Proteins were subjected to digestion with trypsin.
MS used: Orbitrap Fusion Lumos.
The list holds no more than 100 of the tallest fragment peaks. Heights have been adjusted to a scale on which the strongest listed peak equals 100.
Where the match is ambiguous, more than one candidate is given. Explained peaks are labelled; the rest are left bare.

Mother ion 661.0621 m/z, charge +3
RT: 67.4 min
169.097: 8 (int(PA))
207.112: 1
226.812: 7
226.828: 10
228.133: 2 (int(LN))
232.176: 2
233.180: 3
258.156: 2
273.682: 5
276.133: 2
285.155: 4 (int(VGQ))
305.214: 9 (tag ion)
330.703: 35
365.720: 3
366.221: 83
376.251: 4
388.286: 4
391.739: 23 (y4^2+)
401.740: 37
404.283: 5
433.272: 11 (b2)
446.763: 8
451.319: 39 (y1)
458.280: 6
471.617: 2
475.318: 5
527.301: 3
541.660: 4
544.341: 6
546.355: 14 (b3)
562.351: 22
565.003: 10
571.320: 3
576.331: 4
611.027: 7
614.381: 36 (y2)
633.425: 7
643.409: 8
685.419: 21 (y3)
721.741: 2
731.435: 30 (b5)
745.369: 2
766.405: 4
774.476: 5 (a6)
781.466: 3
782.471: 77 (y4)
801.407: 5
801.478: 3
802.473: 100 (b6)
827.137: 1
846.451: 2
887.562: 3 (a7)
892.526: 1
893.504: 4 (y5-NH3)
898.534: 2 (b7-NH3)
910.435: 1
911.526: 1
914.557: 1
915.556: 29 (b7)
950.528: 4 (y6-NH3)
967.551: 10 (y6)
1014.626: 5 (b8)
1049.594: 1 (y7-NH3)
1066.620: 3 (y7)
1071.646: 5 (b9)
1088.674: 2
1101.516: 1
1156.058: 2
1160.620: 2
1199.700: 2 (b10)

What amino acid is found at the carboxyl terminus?
It is lysine (K).

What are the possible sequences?
[TMTpro]-GALNAAIVGQPAYK[TMTpro] (prob. 0.99)

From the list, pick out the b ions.
b2, b3, b5, b6, b7, b8, b9 and b10.

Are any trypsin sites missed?
No.